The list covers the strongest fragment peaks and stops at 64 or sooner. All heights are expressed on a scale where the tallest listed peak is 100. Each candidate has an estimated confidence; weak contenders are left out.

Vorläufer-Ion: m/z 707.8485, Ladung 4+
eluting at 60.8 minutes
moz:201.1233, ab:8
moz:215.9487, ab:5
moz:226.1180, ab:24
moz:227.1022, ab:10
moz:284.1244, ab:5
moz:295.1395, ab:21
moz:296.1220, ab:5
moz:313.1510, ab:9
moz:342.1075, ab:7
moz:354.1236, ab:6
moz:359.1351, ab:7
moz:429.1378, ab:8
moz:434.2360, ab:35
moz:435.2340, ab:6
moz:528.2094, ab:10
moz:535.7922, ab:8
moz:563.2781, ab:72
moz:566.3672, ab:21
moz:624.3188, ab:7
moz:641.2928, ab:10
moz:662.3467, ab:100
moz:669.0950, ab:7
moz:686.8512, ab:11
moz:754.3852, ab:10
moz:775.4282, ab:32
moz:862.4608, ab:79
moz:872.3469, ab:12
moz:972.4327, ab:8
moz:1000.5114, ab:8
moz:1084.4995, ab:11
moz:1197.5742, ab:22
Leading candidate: WGDSVLLVDLTHEEM[Oxidation]PQSIVEATSR
Match confidence: 0.90
Alternative assignments: -
Modifications: oxidation on M15
Monoisotopic mass: 2827.3698 Da
Precursor mass error: -1.7 ppm
Share of listed intensity explained: 66%
Bonds covered: 6 of 24
Protein match: Large ribosomal subunit protein uL4m (MRPL4, Q9BYD3)
Protein positions: 212-236
Organism: Homo sapiens
Neutral mass: 2827.365 Da
Stretches of unproven order: W1-D3, S4-Q17, A22-R25
Interpreted peaks: 201.1233 is int. SI, 226.1180 is int. PQ, 295.1395 is int. PQS-H2O, 313.1510 is int. PQS, 359.1351 is b3, 434.2360 is y4, 563.2781 is y5, 662.3467 is y6, 775.4282 is y7, 862.4608 is y8

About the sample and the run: Sampled organism(s): Homo sapiens. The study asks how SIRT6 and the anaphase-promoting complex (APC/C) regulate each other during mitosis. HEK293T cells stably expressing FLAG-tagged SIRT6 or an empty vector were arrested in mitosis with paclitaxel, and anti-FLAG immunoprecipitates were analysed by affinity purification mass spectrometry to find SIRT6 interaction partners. Sample conditions: strain: HEK293T; material: cells; treatment: paclitaxel (mitotic arrest); time: mitosis; medium: DMEM with 10% fetal bovine serum; extract: anti-FLAG immunoprecipitation, in-gel digest. Cleavage enzyme: trypsin. Precursors were fragmented using HCD; instrument: Q Exactive HF.